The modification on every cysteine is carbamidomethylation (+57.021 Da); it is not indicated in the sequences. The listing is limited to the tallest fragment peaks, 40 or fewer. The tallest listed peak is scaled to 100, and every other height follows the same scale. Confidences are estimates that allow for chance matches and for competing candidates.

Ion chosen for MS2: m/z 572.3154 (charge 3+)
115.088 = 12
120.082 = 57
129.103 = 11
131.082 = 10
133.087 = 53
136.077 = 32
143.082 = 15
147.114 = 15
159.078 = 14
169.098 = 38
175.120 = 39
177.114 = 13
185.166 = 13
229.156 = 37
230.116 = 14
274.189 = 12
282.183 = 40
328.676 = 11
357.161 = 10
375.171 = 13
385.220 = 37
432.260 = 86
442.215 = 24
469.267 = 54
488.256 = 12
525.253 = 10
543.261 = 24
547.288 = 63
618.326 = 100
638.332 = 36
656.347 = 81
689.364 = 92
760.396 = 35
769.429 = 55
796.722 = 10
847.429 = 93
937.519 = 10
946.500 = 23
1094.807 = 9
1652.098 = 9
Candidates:
1. PALCTLIVSAAADSAVR (firm, 99%)
Elemental formula: C73H127N21O24S
Monoisotopic mass: 1713.9084 Da
Cleavages seen: 14 of 16
Species: Homo sapiens
Neutral mass: 1713.924 Da
Residues whose order the peaks leave open: P1-A2, S14-A15
Fragment matches:
y1	175.120
y2	274.189
y4	432.260
y5	547.288
y6	618.326
y7	689.364
y8	760.396
y9	847.429
y10	946.500
b2	169.098
b3	282.183
b4	442.215
b5	543.261
b6	656.347
b7	769.429
b5-H2O	525.253
b6-H2O	638.332
b9-H2O	937.519
internal-AA-CO	115.088
internal-SA-CO	131.082
internal-AA	143.082
internal-SA	159.078
internal-SAA	230.116
internal-LCT-H2O	357.161
internal-LCT	375.171
internal-LCTL	488.256

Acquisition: The specimen is from Homo sapiens. Sample details: method: Q Exactive, LC-MS/MS. Which fragmentation method? HCD.